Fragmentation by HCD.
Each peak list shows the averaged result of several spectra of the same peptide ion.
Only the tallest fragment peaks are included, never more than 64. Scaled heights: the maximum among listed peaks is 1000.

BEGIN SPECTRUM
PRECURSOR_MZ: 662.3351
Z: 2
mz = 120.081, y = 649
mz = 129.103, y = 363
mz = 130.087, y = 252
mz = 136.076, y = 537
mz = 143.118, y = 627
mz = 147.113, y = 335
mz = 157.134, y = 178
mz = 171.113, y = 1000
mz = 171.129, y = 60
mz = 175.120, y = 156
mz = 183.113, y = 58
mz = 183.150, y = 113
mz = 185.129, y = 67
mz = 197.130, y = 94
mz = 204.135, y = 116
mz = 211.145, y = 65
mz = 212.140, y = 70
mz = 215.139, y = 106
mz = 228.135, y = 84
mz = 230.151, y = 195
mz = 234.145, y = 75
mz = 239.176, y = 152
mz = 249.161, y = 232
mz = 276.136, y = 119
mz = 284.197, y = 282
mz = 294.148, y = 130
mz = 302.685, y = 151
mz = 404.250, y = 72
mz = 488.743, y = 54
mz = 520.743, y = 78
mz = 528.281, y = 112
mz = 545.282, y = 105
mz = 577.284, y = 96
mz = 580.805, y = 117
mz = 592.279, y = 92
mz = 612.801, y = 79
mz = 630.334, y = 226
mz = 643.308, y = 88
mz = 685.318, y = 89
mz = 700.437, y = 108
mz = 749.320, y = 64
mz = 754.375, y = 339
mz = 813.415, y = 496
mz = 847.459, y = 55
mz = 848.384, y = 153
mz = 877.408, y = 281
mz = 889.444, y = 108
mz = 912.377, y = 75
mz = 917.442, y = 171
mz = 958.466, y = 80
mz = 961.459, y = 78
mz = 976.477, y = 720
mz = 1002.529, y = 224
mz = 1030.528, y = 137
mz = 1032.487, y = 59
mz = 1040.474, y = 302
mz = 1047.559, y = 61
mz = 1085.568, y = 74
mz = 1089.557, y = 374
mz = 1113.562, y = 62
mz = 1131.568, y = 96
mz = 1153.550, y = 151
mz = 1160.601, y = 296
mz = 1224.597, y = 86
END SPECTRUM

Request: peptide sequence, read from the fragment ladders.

The neutral mass calculated from the precursor m/z 662.3351 and charge 2+ is 1322.656 Da.

Here is the y series, read from the C-terminus and starting from water plus a proton (19.018):
y1 147.113: +128.095 = K
y2 294.148: +147.035 = M(+15.99)
y? 877.408: +583.260 = a gap of unknown composition
y? 1040.474: +163.066 = Y
y? 1153.550: +113.076 = L/I
y? 1224.597: +71.047 = A
Gap between the last y ion and the whole peptide (MH+): 99.07 = V

The b series goes from the N-terminus, and its starting value is a proton (1.007):
b2 171.113: +170.106 = a gap that fits A + V, or G + L/I (order open)
b3 284.197: +113.084 = L/I
b? 754.375: +470.178 = a gap of unknown composition
b? 917.442: +163.067 = Y
b? 1030.528: +113.086 = L/I
Delta mass, final b ion to full peptide (MH+ minus water): 275.12 = a gap that fits F + Q, or K + M(+15.99) (order open)

The complement of y 877.408 lies 307.11 from b 754.375: a gap of unknown composition

Partial sequence: VALY(307.11 Da)YLM(+15.99)K. L = Leu or Ile.

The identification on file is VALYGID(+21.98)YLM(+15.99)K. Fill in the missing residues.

The gap of 307.11 is GID(+21.98), calculated 307.114.
Total: 1322.656 Da calculated, 1322.656 Da from the precursor.

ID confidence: very high
Identified fragments:
129.103  y1-H2O
130.087  y1-NH3
136.076  imm. Y
143.118  a2
147.113  y1
157.134  internal AL-CO
171.113  b2
185.129  internal AL
230.151  y2-CH4SO
276.136  y2-H2O
284.197  b3
294.148  y2
488.743  y8-CH4SO++
520.743  y8++
545.282  y9-CH4SO++
577.284  y9++
580.805  y10-CH4SO++
612.801  y10++
630.334  precursor-CH4SO++
643.308  y5-CH4SO
754.375  b7
813.415  y7-CH4SO
877.408  y7
889.444  a8
917.442  b8
976.477  y8-CH4SO
1002.529  a9
1030.528  b9
1040.474  y8
1089.557  y9-CH4SO
1113.562  b10-CH4SO
1153.550  y9
1160.601  y10-CH4SO
1224.597  y10